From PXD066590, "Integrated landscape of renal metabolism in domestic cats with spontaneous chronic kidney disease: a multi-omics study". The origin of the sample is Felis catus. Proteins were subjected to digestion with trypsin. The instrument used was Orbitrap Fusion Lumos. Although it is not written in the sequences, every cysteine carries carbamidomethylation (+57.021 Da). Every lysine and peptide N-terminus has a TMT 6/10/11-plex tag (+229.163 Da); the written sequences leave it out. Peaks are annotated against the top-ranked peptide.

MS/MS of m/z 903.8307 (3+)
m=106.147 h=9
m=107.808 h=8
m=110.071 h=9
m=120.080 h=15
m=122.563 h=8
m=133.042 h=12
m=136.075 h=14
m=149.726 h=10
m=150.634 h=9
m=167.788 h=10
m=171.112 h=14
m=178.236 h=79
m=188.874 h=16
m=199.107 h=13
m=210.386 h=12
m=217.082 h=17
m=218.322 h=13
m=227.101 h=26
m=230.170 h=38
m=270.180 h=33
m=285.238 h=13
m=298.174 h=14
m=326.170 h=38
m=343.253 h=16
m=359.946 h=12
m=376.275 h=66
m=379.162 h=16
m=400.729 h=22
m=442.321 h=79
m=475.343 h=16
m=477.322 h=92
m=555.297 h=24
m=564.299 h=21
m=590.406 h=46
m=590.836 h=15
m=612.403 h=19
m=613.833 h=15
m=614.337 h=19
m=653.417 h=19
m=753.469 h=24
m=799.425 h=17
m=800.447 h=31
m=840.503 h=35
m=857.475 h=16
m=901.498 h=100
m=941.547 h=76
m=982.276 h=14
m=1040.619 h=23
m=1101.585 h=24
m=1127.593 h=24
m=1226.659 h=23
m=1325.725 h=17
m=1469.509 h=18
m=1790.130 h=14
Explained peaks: 376.275 = y1 +K | 477.322 = y2 +T | 590.406 = y3 +L | 753.469 = y4 +Y | 840.503 = y5 +S | 941.547 = y6 +T | 1040.619 = y7 +V | 343.253 = b1 +L | 442.321 = b2 +V | 653.417 = b4 +PN | 800.447 = b5 +M(ox) | 901.498 = b6 +T | 1127.593 = b8 +PE | 1226.659 = b9 +V | 1325.725 = b10 +V | 171.112 = internal TP-CO | 199.107 = internal TP | 217.082 = internal SE | 227.101 = internal PE | 326.170 = internal PEV | 136.075 = imm(Y) | 230.170 = tag ion
Candidate peptides: {"LVPNM(ox)TPEVVSEQVTSYLTK": "99%"}
Mods: oxidation on M5
Elemental formula: C115[13C]8H203N25[15N]2O38S
Calculated mass: 2708.4712 Da
Precursor mass error: -0.3 ppm
Share of listed intensity explained: 60%
Bonds covered: 15 of 19
Source protein: Cytosolic non-specific dipeptidase (CNDP2, A0ABI7X4T6)
Position in protein: 344-363
Species: Felis catus
Precursor neutral mass: 2708.470 Da
Stretches of unproven order: P3-N4, P7-E8, S11-Q13